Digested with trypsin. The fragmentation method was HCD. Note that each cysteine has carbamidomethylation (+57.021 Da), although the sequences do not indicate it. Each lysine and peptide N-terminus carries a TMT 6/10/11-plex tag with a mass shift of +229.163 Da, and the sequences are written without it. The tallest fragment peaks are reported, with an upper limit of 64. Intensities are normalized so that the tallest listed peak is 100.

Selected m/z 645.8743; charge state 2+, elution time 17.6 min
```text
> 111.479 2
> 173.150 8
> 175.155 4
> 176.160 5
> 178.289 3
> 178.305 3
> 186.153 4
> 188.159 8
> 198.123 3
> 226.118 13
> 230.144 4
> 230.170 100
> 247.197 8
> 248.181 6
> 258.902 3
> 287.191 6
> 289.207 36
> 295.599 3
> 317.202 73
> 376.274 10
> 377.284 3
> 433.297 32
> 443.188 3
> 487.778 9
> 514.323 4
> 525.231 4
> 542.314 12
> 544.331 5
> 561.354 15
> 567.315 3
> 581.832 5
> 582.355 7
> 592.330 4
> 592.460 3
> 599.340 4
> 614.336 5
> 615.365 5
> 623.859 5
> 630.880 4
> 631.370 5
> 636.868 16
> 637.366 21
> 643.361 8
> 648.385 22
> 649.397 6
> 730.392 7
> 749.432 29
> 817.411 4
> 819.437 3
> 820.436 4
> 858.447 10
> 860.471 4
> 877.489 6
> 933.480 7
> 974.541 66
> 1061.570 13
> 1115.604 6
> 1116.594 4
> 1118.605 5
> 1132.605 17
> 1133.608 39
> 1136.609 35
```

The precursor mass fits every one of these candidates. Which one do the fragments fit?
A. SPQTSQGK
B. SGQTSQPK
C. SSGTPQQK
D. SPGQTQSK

Pick A, SPQTSQGK. Matched b and y ions by option: 13 for A, 4 for B, 4 for C and 6 for D.

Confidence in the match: secure
Fragment annotation: 376.274 [y1], 433.297 [y2], 561.354 [y3], 648.385 [y4], 749.432 [y5], 877.489 [y6], 974.541 [y7], 487.778 [y7++], 317.202 [b1], 542.314 [b3], 643.361 [b4], 730.392 [b5], 858.447 [b6], 544.331 [y3-NH3], 631.370 [y4-NH3], 860.471 [y6-NH3], 289.207 [a1], 514.323 [a3], 615.365 [a4], 636.868 [prec-H2O++], 637.366 [prec-NH3++], 198.123 [int(PQ-CO)], 226.118 [int(PQ)], 230.170 [whole tag]